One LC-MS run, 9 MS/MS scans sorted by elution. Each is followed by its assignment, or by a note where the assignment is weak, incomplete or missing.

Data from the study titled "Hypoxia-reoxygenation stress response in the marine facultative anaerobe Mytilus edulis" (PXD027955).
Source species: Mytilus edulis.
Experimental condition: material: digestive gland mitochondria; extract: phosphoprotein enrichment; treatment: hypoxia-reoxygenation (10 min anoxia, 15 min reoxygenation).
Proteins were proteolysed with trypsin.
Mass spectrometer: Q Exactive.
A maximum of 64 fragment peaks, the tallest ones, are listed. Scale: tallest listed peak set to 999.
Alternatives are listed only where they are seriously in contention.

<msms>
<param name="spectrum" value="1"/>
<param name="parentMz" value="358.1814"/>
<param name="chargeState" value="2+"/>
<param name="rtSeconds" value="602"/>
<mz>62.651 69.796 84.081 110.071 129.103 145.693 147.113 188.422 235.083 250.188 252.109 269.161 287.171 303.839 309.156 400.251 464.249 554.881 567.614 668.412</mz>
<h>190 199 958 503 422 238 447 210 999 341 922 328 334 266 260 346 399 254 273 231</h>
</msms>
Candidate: no confident match

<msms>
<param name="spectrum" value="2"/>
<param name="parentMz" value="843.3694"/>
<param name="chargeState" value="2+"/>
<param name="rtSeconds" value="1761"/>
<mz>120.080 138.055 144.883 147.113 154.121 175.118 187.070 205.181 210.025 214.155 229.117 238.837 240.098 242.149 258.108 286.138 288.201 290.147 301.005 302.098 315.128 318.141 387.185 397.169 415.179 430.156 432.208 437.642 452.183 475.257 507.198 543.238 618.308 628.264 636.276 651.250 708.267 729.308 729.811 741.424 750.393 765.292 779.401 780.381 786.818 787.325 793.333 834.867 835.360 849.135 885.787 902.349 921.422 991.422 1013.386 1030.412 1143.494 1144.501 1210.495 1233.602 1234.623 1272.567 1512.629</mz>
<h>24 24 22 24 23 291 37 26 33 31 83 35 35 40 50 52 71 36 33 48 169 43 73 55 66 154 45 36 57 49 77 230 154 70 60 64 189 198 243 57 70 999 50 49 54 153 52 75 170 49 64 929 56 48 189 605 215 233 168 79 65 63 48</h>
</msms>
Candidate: none found

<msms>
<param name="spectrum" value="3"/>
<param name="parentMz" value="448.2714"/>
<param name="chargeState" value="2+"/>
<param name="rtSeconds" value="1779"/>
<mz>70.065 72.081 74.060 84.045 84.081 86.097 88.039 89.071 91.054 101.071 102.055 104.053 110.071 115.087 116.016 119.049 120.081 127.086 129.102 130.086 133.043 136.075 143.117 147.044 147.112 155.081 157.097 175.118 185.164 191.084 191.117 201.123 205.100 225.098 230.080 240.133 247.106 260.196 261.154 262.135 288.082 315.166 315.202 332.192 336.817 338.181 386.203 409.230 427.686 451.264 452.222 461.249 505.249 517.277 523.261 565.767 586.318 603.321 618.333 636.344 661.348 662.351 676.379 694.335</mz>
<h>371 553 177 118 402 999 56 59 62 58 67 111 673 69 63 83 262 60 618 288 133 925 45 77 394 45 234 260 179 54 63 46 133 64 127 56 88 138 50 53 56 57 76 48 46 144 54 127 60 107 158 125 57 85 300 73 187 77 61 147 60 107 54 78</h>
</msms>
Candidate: no confident match

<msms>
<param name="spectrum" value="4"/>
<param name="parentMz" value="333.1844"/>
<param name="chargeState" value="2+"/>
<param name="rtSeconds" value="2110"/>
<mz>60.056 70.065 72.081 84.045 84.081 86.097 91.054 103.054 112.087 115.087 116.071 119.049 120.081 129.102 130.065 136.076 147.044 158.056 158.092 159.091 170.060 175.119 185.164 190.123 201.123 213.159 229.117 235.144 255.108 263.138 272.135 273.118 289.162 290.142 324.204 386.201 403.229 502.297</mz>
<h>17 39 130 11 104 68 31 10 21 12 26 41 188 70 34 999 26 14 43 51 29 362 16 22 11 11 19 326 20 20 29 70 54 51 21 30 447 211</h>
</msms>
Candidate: TAAFAGK
Conf.: 0.30
Fragment assignments:
84.08,Imm-K-NH3
120.08,Imm-F
129.10,y1-H2O

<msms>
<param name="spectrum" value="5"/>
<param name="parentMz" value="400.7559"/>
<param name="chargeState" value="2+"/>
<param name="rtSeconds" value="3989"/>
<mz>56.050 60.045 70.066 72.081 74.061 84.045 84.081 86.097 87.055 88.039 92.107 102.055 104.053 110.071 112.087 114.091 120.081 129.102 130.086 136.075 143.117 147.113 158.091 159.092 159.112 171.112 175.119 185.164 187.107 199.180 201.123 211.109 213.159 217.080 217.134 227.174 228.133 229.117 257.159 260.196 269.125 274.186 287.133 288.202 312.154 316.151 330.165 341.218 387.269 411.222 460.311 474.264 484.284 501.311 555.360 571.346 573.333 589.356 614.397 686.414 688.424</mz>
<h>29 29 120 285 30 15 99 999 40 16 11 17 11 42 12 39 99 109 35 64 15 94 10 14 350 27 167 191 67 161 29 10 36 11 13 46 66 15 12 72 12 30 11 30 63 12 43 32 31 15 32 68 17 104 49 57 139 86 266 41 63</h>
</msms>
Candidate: SVLNLVR
Conf.: 0.80
Fragment assignments:
60.05,a1
72.08,Imm-V
86.10,Imm-L/I
87.06,Imm-N
112.09,Imm-R-NH3
158.09,y1-NH3
159.11,a2
175.12,y1
185.16,int(VL-CO)
187.11,b2
213.16,int(VL)
228.13,int(LN)
257.16,y2-NH3
274.19,y2
341.22,int(LNL)
387.27,y3
484.28,y4-NH3
501.31,y4
614.40,y5

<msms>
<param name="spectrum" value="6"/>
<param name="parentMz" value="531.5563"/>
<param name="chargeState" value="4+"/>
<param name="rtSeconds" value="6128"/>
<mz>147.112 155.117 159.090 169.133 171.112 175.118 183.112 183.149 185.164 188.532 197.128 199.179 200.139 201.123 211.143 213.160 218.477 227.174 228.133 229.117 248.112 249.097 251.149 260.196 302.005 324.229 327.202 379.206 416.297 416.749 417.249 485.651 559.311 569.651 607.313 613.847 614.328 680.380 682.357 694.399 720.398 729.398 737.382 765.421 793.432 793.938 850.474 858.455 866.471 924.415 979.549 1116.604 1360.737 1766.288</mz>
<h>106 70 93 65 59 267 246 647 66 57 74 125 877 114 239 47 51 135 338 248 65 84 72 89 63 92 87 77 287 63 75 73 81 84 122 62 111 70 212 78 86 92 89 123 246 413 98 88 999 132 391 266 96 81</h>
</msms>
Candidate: unidentified

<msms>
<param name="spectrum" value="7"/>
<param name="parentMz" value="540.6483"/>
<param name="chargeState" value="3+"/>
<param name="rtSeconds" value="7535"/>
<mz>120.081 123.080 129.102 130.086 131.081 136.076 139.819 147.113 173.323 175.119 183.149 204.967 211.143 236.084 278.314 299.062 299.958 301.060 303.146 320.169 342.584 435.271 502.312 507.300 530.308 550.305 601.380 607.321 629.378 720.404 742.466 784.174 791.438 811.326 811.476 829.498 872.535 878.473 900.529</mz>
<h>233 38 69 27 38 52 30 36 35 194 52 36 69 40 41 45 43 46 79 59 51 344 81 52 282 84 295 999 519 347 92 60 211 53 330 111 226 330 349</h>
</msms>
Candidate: unassigned

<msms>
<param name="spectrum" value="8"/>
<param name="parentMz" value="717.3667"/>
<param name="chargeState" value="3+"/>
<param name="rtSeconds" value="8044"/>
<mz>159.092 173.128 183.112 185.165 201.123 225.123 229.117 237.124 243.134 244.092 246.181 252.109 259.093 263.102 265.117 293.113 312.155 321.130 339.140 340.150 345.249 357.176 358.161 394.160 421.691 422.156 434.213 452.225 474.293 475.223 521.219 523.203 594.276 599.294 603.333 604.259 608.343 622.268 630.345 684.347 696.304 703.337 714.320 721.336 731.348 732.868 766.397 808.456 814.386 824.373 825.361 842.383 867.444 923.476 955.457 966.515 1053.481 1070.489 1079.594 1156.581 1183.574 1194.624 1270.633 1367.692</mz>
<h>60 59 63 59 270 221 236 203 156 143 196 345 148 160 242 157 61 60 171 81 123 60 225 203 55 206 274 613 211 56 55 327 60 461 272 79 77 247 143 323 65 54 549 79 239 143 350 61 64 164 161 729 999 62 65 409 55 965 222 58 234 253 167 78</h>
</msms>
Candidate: unidentified

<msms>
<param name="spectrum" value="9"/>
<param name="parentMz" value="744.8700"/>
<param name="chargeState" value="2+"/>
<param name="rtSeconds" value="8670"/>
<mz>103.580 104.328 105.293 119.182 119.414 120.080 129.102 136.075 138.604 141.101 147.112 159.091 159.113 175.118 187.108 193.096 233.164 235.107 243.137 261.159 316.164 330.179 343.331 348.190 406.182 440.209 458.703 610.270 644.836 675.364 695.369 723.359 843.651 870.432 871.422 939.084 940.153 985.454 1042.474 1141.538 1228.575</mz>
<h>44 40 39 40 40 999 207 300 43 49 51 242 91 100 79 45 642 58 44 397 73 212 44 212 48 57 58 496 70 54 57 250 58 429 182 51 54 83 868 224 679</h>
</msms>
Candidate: no peptide assigned